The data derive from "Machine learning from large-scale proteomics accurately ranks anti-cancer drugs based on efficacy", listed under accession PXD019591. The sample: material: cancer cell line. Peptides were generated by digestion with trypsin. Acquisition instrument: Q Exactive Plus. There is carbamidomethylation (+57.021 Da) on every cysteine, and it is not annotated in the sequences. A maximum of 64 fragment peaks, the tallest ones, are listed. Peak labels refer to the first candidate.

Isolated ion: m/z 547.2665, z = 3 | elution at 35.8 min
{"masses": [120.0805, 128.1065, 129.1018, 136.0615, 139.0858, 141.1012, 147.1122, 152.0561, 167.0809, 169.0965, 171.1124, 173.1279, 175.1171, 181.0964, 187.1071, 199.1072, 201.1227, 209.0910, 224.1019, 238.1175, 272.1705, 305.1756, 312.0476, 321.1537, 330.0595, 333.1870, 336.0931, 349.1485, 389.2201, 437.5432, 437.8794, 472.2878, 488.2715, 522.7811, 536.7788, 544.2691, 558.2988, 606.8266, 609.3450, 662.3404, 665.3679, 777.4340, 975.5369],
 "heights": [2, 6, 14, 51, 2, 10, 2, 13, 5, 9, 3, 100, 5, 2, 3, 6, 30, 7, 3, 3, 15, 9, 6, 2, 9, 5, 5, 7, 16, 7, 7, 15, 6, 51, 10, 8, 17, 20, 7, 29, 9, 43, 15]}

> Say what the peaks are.
175.12 → y1 +R
272.17 → y2 +P
472.29 → y4 +SL
609.35 → y5 +H
305.18 → y5(2+)
777.43 → y7 +PA
389.22 → y7(2+)
975.54 → y9 +PT
488.27 → y9(2+)
437.54 → y12(3+) +PAS(+79.97)
201.12 → b2 +TV
522.78 → y10-H3PO4(2+)
558.30 → y11-H3PO4(2+)
606.83 → y12-H3PO4(2+)
173.13 → a2
141.10 → int. PA-CO
169.10 → int. PA
171.11 → int. PT-CO
181.10 → int. PT-H2O
199.11 → int. PT
336.09 → int. PAS(+79.97)
437.88 → y12(3+) M+1

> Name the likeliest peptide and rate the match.
TVEPAS(+79.97)PTPAHSLPR - 0.99